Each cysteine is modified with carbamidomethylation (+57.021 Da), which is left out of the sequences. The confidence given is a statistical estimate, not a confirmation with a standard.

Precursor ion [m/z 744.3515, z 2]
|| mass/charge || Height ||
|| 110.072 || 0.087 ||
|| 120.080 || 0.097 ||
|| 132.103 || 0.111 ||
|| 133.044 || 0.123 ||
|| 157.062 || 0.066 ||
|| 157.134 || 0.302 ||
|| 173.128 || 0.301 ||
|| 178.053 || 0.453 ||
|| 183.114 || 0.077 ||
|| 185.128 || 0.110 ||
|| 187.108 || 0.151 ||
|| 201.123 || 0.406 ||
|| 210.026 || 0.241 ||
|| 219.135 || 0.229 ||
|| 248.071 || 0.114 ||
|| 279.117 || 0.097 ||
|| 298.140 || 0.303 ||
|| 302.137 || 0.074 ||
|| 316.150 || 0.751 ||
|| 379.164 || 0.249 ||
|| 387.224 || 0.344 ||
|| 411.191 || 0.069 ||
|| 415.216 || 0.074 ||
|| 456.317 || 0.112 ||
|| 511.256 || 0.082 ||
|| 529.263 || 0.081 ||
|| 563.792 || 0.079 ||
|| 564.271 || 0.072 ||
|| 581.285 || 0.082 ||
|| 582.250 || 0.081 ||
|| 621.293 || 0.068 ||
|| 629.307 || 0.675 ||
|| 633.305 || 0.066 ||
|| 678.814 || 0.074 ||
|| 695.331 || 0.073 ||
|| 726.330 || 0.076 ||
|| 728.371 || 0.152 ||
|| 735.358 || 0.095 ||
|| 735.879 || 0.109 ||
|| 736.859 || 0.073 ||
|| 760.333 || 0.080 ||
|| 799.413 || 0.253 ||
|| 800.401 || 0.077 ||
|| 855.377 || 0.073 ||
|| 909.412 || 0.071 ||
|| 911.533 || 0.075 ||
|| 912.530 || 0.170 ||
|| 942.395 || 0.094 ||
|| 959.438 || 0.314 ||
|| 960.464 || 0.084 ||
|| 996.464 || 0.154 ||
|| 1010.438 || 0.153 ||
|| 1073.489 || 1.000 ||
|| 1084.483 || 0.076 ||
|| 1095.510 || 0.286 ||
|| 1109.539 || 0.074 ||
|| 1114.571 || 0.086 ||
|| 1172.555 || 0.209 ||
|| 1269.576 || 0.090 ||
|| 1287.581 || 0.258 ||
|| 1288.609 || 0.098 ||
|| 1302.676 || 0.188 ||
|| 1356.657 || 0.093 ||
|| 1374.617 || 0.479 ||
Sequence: ISDVNCAVHLCSL, 0.99
PTMs: only the fixed ones | Monoisotopic mass: 1486.6908 Da | Mass error: -1.6 ppm | Source protein: Regulator of nonsense transcripts 2 (UPF2, Q9HAU5) | Species: Homo sapiens | Measured neutral mass: 1486.688 Da
Ion assignments: 132.10 (y1), 219.14 (y2), 379.16 (y3), 629.31 (y5), 728.37 (y6), 799.41 (y7), 959.44 (y8), 1073.49 (y9), 1172.56 (y10), 1287.58 (y11), 1374.62 (y12), 201.12 (b2), 316.15 (b3), 415.22 (b4), 529.26 (b5), 760.33 (b7), 996.46 (b9), 1109.54 (b10), 1269.58 (b11), 678.81 (b12++), 183.11 (b2-H2O), 298.14 (b3-H2O), 511.26 (b5-H2O), 173.13 (a2), 387.22 (a4), 735.36 (precursor-H2O++), 248.07 (CS internal), 302.14 (SDV internal), 110.07 (immonium H), 133.04 (immonium C(cam))

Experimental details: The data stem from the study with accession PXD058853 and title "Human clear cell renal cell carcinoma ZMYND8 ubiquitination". Sample origin: Homo sapiens. The study asks how the ubiquitin ligase adaptor SPOP modifies ZMYND8 in clear cell renal cell carcinoma and drives mTOR inhibitor resistance. For this dataset, tagged ZMYND8 was co-expressed with ubiquitin and SPOP in 293T cells and immunopurified (anti-HA or anti-Flag) to map ubiquitination sites. Experimental condition: strain: HEK293T; material: cell lysate immunoprecipitate; genotype: overexpression of tagged ZMYND8, ubiquitin and SPOP. The protease used was trypsin. Run on LTQ Orbitrap Elite. Charge deconvolution was applied to those fragments whose charge was readable.